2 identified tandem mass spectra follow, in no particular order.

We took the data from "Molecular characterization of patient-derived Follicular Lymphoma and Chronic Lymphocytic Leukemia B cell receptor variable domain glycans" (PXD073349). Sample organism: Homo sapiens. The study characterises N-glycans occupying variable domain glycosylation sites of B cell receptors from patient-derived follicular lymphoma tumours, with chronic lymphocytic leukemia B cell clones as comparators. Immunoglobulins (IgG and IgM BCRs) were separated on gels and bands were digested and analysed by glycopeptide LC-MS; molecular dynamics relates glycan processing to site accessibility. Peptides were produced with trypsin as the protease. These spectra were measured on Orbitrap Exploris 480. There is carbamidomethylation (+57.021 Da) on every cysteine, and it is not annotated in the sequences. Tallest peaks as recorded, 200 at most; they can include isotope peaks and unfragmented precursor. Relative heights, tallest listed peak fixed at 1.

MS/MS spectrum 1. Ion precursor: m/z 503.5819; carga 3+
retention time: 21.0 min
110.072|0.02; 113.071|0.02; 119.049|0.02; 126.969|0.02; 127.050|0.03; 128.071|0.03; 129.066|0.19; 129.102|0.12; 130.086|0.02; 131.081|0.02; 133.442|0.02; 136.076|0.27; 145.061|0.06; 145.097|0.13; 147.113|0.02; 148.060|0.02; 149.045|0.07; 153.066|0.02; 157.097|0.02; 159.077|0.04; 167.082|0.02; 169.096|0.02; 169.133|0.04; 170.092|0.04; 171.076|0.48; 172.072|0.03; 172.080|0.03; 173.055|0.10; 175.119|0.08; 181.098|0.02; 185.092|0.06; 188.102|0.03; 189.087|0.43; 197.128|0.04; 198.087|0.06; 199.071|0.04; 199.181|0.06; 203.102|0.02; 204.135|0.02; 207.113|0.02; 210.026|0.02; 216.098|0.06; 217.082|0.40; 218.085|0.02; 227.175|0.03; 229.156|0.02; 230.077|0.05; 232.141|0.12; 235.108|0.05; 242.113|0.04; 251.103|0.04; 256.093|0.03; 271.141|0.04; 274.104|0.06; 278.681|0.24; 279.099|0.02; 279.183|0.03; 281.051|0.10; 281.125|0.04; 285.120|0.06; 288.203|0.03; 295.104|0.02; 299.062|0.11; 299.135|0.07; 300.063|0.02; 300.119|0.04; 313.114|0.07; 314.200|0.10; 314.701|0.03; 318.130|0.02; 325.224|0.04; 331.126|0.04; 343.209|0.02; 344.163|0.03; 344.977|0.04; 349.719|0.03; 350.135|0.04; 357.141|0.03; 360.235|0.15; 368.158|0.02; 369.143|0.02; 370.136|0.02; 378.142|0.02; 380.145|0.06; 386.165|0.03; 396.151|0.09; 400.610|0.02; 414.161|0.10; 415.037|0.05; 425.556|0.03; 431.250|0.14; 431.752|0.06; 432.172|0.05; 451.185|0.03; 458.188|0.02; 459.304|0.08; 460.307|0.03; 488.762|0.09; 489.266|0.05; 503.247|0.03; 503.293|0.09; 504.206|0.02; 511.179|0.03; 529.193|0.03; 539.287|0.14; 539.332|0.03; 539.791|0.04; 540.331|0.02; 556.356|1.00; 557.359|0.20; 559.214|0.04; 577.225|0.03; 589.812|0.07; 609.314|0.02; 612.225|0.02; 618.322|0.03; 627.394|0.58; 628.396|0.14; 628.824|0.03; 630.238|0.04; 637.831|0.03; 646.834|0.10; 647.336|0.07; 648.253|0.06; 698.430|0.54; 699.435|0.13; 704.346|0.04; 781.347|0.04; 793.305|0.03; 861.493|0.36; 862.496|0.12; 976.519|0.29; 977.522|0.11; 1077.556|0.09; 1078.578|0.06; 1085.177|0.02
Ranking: {"TDGGTTDYAAPVKGR": "near certain"}
Mods: none
Formula: C63H101N19O24
Monoisotopic mass: 1507.7267 Da
Precursor error: -1.9 ppm
Cleavages seen: 14 of 14
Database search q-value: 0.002
Order not fixed by the main ion series: none
Ions assigned: 556.36 [y5] | 627.39 [y6] | 698.43 [y7] | 189.09 [a2] | 217.08 [b2] | 861.49 [y8] | 976.52 [y9] | 136.08 [immonium Y] | 278.68 [y5^2+] | 557.36 [y5 isotope] | 360.24 [y3] | 539.29 [y10^2+] | 628.40 [y6 isotope] | 431.25 [y8^2+] | 699.44 [y7 isotope] | 862.50 [y8 isotope] | 232.14 [y2] | 977.52 [y9 isotope] | 314.20 [y6^2+] | 414.16 [b5-H2O] | 173.06 [internal-DG] | 646.83 [y13^2+] | 488.76 [y9^2+] | 459.30 [y4] | 175.12 [y1] | 313.11 [b4-H2O] | 589.81 [y11^2+] | 647.34 [y13^2+ isotope] | 380.15 [internal-TDY] | 145.06 [internal-DG-CO] | 648.25 [b7] | 216.10 [internal-GGT] | 185.09 [internal-TT-H2O] | 431.75 [y8^2+ isotope] | 274.10 [b3] | 198.09 [internal-GGT-H2O] | 432.17 [b5] | 489.27 [y9^2+ isotope] | 235.11 [internal-YA] | 230.08 [internal-DGG] | 159.08 [internal-GT] | 197.13 [internal-PV] | 539.79 [y10^2+ isotope] | 169.13 [internal-PV-CO] | 325.22 [internal-PVK] | 199.07 [b2-H2O] | 630.24 [b7-H2O] | 331.13 [b4] | 350.14 [internal-DYA] | 251.10 [internal-DY-CO] | 300.12 [internal-TTD-H2O] | 704.35 [y14^2+] | 451.19 [internal-TDYA] | 279.18 [y5^2+ isotope] | 618.32 [y12^2+] | 539.33 [y5-NH3] | 314.70 [y6^2+ isotope] | 349.72 [y7^2+] | 460.31 [y4 isotope] | 793.31 [b8-H2O] | 256.09 [b3-H2O] | 637.83 [y13-H2O^2+] | 131.08 [internal-GT-CO] | 218.09 [b2 isotope] | 207.11 [internal-YA-CO] | 318.13 [internal-TTD] | 540.33 [y5-NH3 isotope] | 203.10 [internal-TT] | 609.31 [y12-H2O^2+] | 343.21 [y3-NH3] | 169.10 [internal-AP] | 279.10 [internal-DY]

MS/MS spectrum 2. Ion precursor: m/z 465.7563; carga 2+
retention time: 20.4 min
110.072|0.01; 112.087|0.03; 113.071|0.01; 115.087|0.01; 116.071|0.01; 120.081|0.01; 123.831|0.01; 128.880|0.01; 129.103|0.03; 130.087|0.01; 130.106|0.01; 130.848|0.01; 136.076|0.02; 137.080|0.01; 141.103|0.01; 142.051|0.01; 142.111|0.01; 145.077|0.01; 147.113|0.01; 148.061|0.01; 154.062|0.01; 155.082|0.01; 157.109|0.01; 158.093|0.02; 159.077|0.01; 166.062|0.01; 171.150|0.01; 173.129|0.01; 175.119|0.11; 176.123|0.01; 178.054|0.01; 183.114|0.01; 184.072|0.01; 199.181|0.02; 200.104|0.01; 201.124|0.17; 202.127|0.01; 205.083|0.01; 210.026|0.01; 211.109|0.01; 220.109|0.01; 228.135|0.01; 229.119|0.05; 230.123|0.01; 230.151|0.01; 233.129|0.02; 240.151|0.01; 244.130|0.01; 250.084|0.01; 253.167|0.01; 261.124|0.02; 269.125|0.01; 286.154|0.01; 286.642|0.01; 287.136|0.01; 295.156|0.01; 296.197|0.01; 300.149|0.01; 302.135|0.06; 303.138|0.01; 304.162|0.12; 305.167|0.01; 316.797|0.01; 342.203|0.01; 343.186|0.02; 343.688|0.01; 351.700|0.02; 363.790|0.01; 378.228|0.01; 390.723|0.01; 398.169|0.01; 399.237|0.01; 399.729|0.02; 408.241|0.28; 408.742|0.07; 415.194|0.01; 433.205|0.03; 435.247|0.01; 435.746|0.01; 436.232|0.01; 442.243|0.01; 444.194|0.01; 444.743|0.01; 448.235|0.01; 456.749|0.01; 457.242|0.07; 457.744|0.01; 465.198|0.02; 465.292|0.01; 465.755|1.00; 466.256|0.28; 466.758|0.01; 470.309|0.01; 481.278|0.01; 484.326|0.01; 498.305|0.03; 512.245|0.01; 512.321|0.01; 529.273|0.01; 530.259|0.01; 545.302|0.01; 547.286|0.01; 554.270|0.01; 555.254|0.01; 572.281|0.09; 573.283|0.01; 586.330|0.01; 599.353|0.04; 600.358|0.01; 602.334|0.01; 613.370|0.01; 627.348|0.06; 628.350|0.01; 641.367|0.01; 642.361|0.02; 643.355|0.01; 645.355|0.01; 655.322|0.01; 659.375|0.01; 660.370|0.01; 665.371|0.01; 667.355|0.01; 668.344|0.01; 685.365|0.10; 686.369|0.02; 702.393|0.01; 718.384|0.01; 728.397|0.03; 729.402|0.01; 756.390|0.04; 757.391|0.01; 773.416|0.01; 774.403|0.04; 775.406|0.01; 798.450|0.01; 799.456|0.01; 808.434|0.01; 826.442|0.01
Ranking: {"RDLLEER": "very likely"}
Mods: none
Formula: C38H67N13O14
Monoisotopic mass: 929.4930 Da
Precursor error: +5.4 ppm
Cleavages seen: 5 of 6
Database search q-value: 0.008
Order not fixed by the main ion series: none
Ions assigned: 465.76 [p^2+] | 466.26 [p^2+ isotope] | 304.16 [y2] | 175.12 [y1] | 457.24 [p-NH3^2+] | 627.35 [b5] | 756.39 [b6] | 774.40 [y6] | 599.35 [a5] | 433.21 [y3] | 112.09 [immonium R-NH3] | 728.40 [a6] | 498.31 [b4] | 158.09 [y1-NH3] | 457.74 [p-NH3^2+ isotope] | 456.75 [p-H2O^2+] | 641.37 [y5-H2O] | 757.39 [b6 isotope] | 775.41 [y6 isotope] | 628.35 [b5 isotope] | 659.38 [y5] | 600.36 [a5 isotope] | 287.14 [y2-NH3] | 157.11 [y1-H2O] | 342.20 [internal-DLL] | 286.15 [y2-H2O] | 470.31 [a4] | 305.17 [y2 isotope] | 729.40 [a6 isotope] | 415.19 [y3-H2O] | 466.76 [p^2+ 2nd isotope] | 176.12 [y1 isotope] | 481.28 [b4-NH3]